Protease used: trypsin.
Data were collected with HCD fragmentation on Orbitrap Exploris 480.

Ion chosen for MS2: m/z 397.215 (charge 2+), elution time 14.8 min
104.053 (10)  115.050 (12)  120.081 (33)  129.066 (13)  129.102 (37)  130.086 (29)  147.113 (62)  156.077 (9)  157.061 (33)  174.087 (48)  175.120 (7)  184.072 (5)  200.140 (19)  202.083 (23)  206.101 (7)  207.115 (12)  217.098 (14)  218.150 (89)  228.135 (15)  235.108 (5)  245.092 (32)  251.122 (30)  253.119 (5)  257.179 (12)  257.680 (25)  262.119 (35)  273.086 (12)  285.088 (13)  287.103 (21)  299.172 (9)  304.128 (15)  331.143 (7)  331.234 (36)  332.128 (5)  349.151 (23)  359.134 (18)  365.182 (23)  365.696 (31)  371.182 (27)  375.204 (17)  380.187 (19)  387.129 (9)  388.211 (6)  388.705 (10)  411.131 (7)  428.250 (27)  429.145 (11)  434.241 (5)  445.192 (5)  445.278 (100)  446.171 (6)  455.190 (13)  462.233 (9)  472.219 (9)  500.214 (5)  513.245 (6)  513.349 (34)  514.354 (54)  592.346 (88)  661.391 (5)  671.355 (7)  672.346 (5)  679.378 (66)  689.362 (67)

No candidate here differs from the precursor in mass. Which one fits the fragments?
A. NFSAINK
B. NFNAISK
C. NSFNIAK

C

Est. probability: 99%
Fragment assignments:
F immonium: 120.081
y1-H2O: 129.102
y1-NH3: 130.086
y1: 147.113
a2: 174.087
b2-H2O: 184.072
y2-H2O: 200.140
b2: 202.083
int. SF-CO: 207.115
int. SF-H2O: 217.098
y2: 218.150
int. NI: 228.135
int. SF: 235.108
int. FN: 262.119
int. NIA: 299.172
b3-H2O: 331.143
y3: 331.234
b3-NH3: 332.128
b3: 349.151
int. FNI: 375.204
parent-H2O^2+: 388.211
parent-NH3^2+: 388.705
y4-NH3: 428.250
y4: 445.278
b4-NH3: 446.171
int. SFNI: 462.233
y5: 592.346
y6: 679.378